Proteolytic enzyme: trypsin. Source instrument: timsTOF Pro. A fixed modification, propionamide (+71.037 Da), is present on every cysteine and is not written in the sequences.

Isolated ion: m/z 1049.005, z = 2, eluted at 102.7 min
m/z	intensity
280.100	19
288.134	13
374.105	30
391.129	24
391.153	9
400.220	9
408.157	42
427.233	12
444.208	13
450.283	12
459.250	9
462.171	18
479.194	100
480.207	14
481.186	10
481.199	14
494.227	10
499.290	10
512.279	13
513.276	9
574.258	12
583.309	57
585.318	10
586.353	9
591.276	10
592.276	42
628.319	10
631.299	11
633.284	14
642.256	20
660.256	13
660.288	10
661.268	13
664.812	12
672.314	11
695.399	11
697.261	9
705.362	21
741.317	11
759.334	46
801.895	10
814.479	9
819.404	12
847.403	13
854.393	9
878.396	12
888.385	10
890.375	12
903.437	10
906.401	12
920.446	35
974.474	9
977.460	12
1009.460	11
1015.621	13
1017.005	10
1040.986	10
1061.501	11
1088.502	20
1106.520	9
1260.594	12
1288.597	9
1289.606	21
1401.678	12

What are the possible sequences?
EWTNEVFSLATNLLAQNM[+15.9949], probability 99%

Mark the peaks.
280.100 [y(2)]; 288.134 [a(2)]; 391.129 [y(3)-NH3]; 400.220 [internal LATN]; 408.157 [y(3)]; 427.233 [internal LAQN]; 444.208 [internal TNEV]; 462.171 [y(4)-NH3]; 479.194 [y(4)]; 592.276 [y(5)]; 642.256 [b(5)-H2O]; 705.362 [y(6)]; 741.317 [b(6)-H2O]; 759.334 [b(6)]; 819.404 [y(7)]; 888.385 [b(7)-H2O]; 903.437 [y(8)-NH3]; 906.401 [b(7)]; 920.446 [y(8)]; 974.474 [y(9)-NH3]; 1017.005 [prec-CH4SO++]; 1088.502 [b(9)-H2O]; 1106.520 [b(9)]; 1260.594 [b(11)-H2O]